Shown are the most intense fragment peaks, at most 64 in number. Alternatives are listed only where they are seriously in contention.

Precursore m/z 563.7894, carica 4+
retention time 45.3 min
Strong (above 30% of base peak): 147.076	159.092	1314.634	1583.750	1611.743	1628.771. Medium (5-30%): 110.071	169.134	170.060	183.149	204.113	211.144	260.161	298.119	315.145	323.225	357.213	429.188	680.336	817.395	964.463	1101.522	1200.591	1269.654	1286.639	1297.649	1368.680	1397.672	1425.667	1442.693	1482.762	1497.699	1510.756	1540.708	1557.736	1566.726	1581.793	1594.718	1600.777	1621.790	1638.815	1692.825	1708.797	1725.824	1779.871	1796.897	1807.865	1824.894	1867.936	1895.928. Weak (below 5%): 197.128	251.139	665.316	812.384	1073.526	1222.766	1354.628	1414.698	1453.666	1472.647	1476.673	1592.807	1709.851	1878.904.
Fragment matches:
- y(1), 147.08
- y(2), 260.16
- y(3), 357.21
- y(15)²⁺, 817.40
- b(10), 1557.74
- b(11), 1628.77
- b(12), 1725.82
- b(13), 1824.89
- b(14), 1895.93
- b(10)-NH3, 1540.71
- b(11)-NH3, 1611.74
- b(12)-NH3, 1708.80
- b(13)-NH3, 1807.87
- b(14)-NH3, 1878.90
- a(11), 1600.78
- a(13), 1796.90
- a(14), 1867.94
- int. PV-CO, 169.13
- int. PL-CO, 183.15
- int. PV, 197.13
- int. PL, 211.14
- Imm-H, 110.07
- Imm-W, 159.09
Candidate: (+304.21)-WQNVHFHC(+57.02)SGAPVAPLQ 99%
Chemical formula: C96[13C]7H151N27[15N]2O26S
Calculated monoisotopic mass: 2251.1281 Da
Share of listed intensity explained: 59%
Backbone bonds with an ion: 8 of 16
Source protein: Calcium/calmodulin-dependent protein kinase type II subunit beta (Camk2b, P08413)
Protein positions: 526-542
Protein's organism: Rattus norvegicus
Stretches of unproven order: W1-Q2, N3-G10

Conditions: Organism: Rattus norvegicus. Sample details: material: hippocampus; time: aged (70 weeks old at start); tmt mix: ethanol gavage and water gavage rats; fraction: 7. Enzyme: trypsin. Mass spectrometer used: Q Exactive HF.